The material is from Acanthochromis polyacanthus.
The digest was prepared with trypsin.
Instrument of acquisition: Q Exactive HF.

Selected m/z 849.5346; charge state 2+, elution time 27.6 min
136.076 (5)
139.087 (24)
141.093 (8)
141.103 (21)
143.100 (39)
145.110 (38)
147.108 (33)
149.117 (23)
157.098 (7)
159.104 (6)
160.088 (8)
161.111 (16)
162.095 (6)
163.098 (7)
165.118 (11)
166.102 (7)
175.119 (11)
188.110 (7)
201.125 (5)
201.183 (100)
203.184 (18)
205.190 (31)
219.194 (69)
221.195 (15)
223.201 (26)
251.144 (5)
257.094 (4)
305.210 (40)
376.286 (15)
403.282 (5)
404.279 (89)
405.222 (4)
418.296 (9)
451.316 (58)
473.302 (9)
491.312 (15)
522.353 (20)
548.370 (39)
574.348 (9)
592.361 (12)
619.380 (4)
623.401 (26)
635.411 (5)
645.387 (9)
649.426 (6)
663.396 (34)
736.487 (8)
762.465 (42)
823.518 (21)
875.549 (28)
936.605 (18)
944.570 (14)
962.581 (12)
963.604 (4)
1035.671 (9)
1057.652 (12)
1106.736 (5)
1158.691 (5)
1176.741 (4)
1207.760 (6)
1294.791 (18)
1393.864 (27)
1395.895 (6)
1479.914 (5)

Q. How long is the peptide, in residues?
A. 11 residues in total.

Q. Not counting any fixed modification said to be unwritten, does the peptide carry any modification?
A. Modified: yes (an iTRAQ 8-plex tag on the N-terminus and an iTRAQ 8-plex tag on K11).

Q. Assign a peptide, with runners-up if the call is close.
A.
1. (itraq8)-VSTAVLSITAK(itraq8) (confidence 99%)

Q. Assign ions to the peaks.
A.
201.125  internal LS
305.210  whole tag
376.286  a1
404.279  b1
451.316  y1
473.302  b2-H2O
491.312  b2
522.353  y2
574.348  b3-H2O
592.361  b3
623.401  y3
645.387  b4-H2O
663.396  b4
736.487  y4
762.465  b5
823.518  y5
875.549  b6
936.605  y6
944.570  b7-H2O
962.581  b7
1035.671  y7
1057.652  b8-H2O
1158.691  b9-H2O
1207.760  y9
1294.791  y10

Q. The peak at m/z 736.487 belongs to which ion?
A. The m/z 736.487 peak is y4, meaning the last 4 residues (ITAK), charge 1+.

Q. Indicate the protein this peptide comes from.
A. 26S proteasome non-ATPase regulatory subunit 1 (A0A3Q1EYW1), residues 829 to 839.